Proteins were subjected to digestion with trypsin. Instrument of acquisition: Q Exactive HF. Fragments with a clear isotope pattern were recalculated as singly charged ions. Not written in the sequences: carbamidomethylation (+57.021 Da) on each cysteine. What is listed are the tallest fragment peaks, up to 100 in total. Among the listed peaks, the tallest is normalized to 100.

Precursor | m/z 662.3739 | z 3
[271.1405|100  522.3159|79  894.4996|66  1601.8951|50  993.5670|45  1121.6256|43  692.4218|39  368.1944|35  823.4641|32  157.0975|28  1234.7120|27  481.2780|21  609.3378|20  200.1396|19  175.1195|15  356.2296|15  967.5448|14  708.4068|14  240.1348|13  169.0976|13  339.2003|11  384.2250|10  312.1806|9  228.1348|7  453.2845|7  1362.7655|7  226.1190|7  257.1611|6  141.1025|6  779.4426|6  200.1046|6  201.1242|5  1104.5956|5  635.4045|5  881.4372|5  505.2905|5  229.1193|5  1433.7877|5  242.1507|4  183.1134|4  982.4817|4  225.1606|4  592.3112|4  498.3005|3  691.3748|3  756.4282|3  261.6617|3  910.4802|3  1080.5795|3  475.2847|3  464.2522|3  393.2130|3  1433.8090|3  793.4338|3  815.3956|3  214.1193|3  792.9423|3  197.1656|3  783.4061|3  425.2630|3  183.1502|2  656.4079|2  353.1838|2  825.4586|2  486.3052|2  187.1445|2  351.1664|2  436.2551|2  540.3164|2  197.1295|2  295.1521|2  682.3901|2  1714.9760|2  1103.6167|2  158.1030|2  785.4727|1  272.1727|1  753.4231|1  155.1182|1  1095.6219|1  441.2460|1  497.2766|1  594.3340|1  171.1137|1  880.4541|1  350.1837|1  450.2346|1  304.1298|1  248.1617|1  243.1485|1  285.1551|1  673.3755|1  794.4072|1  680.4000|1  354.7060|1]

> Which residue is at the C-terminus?
Arginine, written R.

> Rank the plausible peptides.
GVNLPAAQLQVAMGIPLHR
Assignment confidence: firm, 99%

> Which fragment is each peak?
mz,ion
175.1195,y_1
312.1806,y_2
425.2630,y_3
522.3159,y_4
261.6617,y_4++
635.4045,y_5
692.4218,y_6
823.4641,y_7
894.4996,y_8
993.5670,y_9
1121.6256,y_10
1234.7120,y_11
1362.7655,y_12
1433.8090,y_13
1601.8951,y_15
1714.9760,y_16
157.0975,b_2
271.1405,b_3
384.2250,b_4
481.2780,b_5
295.1521,y_2-NH3
505.2905,y_4-NH3
1104.5956,y_10-NH3
673.3755,y_12-NH3++
792.9423,y_15-NH3++
464.2522,b_5-NH3
243.1485,a_3
356.2296,a_4
453.2845,a_5
141.1025,internal PA-CO
169.0976,internal PA
171.1137,internal VA
200.1046,internal AQ
200.1396,internal NL-CO
214.1193,internal VN
228.1348,internal NL
240.1348,internal PAA
242.1507,internal QL
368.1944,internal PAAQ
441.2460,internal AQLQ
609.3378,internal PAAQLQ
158.1030,b_2 iso1

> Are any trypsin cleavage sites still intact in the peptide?
No.